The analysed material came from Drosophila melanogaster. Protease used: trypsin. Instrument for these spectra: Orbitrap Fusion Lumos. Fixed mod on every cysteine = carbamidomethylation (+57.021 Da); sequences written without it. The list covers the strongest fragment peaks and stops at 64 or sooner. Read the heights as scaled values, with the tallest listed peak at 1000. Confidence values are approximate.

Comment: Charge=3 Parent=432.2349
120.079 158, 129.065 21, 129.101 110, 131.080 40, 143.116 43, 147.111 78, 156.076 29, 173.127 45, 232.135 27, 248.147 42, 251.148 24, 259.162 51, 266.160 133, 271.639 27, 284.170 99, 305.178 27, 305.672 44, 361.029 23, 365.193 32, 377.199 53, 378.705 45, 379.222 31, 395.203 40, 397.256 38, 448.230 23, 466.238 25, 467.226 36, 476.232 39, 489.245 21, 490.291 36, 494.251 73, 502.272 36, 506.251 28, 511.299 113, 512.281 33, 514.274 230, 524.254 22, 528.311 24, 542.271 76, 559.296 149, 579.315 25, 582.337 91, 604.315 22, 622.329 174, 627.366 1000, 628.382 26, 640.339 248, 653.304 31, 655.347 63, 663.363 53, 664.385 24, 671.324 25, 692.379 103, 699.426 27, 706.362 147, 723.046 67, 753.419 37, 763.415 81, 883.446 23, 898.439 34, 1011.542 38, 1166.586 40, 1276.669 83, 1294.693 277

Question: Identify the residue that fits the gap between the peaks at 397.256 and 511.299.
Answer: Taking the difference yields 114.043, in agreement with asparagine (N), residue mass 114.043.

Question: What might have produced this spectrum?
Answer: HKEFLENLHK
Confidence: firm, 99%

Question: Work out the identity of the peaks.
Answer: 120.079: imm. F | 129.101: y1-H2O | 147.111: y1 | 248.147: b2-H2O | 266.160: b2 | 271.639: b4 2+ | 284.170: y2 | 365.193: int. NLH | 377.199: b3-H2O | 395.203: b3 | 397.256: y3 | 511.299: y4 | 514.274: a4 | 524.254: b4-H2O | 542.271: b4 | 579.315: y9 2+ | 622.329: y5-H2O | 640.339: y5 | 655.347: b5 | 753.419: y6 | 898.439: b7 | 1294.693: parent

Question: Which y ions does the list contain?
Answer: y1, y2, y3, y4, y5, y6 and y9.

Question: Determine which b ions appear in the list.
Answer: b2, b3, b4, b5 and b7.

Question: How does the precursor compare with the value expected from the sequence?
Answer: The theoretical m/z is 432.2349, which gives an error of -0.1 ppm.

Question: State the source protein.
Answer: ATP synthase F1 subunit epsilon (BcDNA:RE33866, Q0E8X8), residues 98 to 107.